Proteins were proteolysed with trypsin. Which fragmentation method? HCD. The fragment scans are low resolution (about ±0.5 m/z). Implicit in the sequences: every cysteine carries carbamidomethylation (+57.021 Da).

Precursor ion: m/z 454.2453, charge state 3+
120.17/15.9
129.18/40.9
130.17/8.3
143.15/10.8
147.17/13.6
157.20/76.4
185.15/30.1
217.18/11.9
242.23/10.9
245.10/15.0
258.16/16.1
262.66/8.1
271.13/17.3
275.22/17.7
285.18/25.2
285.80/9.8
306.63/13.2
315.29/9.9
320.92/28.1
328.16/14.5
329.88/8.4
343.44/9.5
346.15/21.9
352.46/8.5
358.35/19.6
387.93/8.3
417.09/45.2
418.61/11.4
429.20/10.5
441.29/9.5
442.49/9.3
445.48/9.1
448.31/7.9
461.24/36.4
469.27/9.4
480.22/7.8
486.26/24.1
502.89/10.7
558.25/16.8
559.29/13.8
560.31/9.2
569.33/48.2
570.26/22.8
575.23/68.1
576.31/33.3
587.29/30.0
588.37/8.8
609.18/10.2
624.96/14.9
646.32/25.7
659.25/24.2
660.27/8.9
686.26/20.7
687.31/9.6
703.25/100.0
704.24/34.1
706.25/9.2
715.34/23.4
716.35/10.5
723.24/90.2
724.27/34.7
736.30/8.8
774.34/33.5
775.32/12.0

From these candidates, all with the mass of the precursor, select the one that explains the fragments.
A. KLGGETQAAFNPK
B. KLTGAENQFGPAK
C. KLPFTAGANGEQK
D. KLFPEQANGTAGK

The answer is KLPFTAGANGEQK, option C.

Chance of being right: 99%
Peaks accounted for: immonium F at 120.17, y1 at 147.17, b2 at 242.23, y2 at 275.22, b6++ at 329.88, b7++ at 358.35, y8++ at 387.93, precursor-H2O+++ at 448.31, y4 at 461.24, b4-NH3 at 469.27, b4 at 486.26, y5-NH3 at 558.25, b5-H2O at 569.33, y5 at 575.23, y5 M+1 at 576.31, b5 at 587.29, b5 M+1 at 588.37, y6 at 646.32, y7 at 703.25, y7 M+1 at 704.24, b7 at 715.34, b7 M+1 at 716.35, y8 at 774.34, y8 M+1 at 775.32